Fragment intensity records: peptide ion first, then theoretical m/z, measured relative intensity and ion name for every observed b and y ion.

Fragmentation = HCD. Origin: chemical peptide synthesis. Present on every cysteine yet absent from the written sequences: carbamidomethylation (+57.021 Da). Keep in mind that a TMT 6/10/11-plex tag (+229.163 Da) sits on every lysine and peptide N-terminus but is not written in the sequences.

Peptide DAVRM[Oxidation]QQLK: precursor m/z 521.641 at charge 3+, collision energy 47
BEGIN PEAKS
(376.276 999) y1
(416.234 899) b2
(515.303 579) b3
(489.360 490) y2
(345.197 470) b1
(671.404 360) b4
(617.418 160) y3
(336.206 130) b4^2
(745.477 60) y4
END PEAKS

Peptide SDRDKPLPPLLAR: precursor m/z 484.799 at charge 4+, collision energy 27
BEGIN PEAKS
(456.606 999) b8^3
(424.255 899) b7^3
(588.026 899) b12^3
(569.377 889) y5
(666.430 829) y6
(564.347 749) b11^3
(526.652 639) b10^3
(333.719 579) y6^2
(352.182 539) b4^2
(502.322 539) y11^3
(354.210 490) b5^3
(175.119 410) y1
(635.880 380) b7^2
(617.416 360) y9^2
(432.229 220) b2
(876.567 220) y8
(488.957 210) b9^3
(472.324 150) y4
(359.240 130) y3
(294.669 90) b3^2
(674.929 70) y10^2
(285.192 50) y5^2
(846.016 50) b11^2
(246.156 30) y2
(386.561 30) b6^3
(530.811 30) b5^2
END PEAKS

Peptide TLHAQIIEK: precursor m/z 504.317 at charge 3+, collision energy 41
BEGIN PEAKS
(444.302 999) b2
(291.184 929) b3^2
(505.318 529) y2
(618.402 420) y3
(376.276 370) y1
(390.732 360) b5^2
(581.361 350) b3
(326.703 270) b4^2
(331.218 260) b1
(652.398 260) b4
(731.486 160) y4
(780.457 60) b5
(859.545 30) y5
(930.582 20) y6
END PEAKS

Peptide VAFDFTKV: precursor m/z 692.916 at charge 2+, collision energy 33
BEGIN PEAKS
(662.371 999) b4
(723.460 879) y4
(1056.593 799) y7
(329.239 769) b1
(634.376 689) b7^2
(400.276 509) b2
(985.556 360) y6
(838.487 300) y5
(547.344 230) b3
(576.392 210) y3
(475.344 150) y2
(910.487 100) b6
(809.440 80) b5
END PEAKS

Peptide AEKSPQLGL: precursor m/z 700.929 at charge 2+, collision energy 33
BEGIN PEAKS
(550.329 999) b6^2
(606.871 769) b7^2
(550.829 619) y8^2
(635.382 390) b8^2
(437.774 190) b4^2
(430.250 100) b2
(301.207 90) b1
(527.319 90) y5
(874.540 60) b4
(787.508 40) b3
(1100.651 40) y8
(302.207 30) y3
(971.593 30) b5
(189.123 20) y2
(486.308 20) y7^2
(614.351 20) y6
(1099.651 20) b6
(132.102 10) y1
END PEAKS

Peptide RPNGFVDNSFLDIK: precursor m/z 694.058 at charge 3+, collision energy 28
BEGIN PEAKS
(508.280 999) b7^2
(489.360 500) y2
(604.387 500) y3
(376.276 333) y1
(608.817 333) b9^2
(682.351 333) b10^2
(717.471 250) y4
(796.407 250) b12^2
(565.301 166) b8^2
(738.893 166) b11^2
(1065.614 83) y7
END PEAKS

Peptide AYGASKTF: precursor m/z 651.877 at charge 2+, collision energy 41
BEGIN PEAKS
(301.207 999) b1
(592.329 629) b4
(1002.546 619) y7
(521.292 549) b3
(464.271 470) b2
(839.482 390) y6
(711.424 320) y4
(624.392 300) y3
(679.361 280) b5
(518.813 150) b6^2
(782.461 130) y5
(569.337 110) b7^2
(166.086 100) y1
END PEAKS

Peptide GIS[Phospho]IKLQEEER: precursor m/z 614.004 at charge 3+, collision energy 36
BEGIN PEAKS
(304.162 999) y2
(175.119 859) y1
(637.369 470) y8^2
(433.204 220) y3
(580.827 190) y7^2
(519.312 150) b5^2
(287.192 140) b1
(400.276 140) b2
(768.926 90) b9^2
(690.305 80) y5
(562.247 70) y4
(575.854 70) b6^2
(833.447 70) b10^2
(639.883 60) b7^2
(704.404 50) b8^2
END PEAKS

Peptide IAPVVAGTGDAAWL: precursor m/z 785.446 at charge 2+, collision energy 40
BEGIN PEAKS
(610.413 999) b4
(709.481 899) b5
(343.254 879) b1
(414.291 749) b2
(780.518 470) b6
(837.540 180) b7
(1110.636 160) b10
(318.181 120) y2
(511.344 100) b3
(1181.673 80) b11
(938.587 40) b8
(1252.710 40) b12
(995.609 20) b9
END PEAKS